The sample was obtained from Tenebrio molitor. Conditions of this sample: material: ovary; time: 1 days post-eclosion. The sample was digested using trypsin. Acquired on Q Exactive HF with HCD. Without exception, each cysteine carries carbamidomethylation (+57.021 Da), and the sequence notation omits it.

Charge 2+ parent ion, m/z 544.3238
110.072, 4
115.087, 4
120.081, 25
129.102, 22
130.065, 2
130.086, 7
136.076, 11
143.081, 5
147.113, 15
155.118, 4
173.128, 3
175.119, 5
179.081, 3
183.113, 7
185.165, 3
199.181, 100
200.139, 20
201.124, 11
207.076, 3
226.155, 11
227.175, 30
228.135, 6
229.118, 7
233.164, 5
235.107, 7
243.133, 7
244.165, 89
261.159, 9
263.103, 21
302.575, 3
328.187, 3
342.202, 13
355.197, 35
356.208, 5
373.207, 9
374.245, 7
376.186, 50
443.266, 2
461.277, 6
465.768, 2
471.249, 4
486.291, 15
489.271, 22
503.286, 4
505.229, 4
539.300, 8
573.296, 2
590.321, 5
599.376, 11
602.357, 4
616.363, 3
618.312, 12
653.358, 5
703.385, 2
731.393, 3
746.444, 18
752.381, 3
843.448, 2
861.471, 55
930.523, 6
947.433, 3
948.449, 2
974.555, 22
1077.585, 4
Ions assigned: 147.113 = y1, 244.165 = y2, 373.207 = y3, 486.291 = y4, 599.376 = y5, 746.444 = y6, 861.471 = y7, 974.555 = y8, 227.175 = b2, 342.202 = b3, 489.271 = b4, 602.357 = b5, 129.102 = y1-18, 130.086 = y1-17, 226.155 = y2-18, 355.197 = y3-18, 199.181 = a2, 461.277 = a4, 201.124 = int. LD-28, 229.118 = int. LD, 233.164 = int. FL-28, 235.107 = int. DF-28, 243.133 = int. LE, 261.159 = int. FL, 263.103 = int. DF, 374.245 = int. FLL, 376.186 = int. LDF, 503.286 = int. FLLE, 120.081 = immonium F
Assignment: ILDFLLEPK [99%]
PTMs: none; Formula: C53H86N10O14; Calculated monoisotopic mass: 1086.6325 Da; Share of listed intensity explained: 80%; Protein: Moesin/ezrin/radixin homolog 1 (GEV33_008956, A0A8J6LA58); Stretches of unproven order: none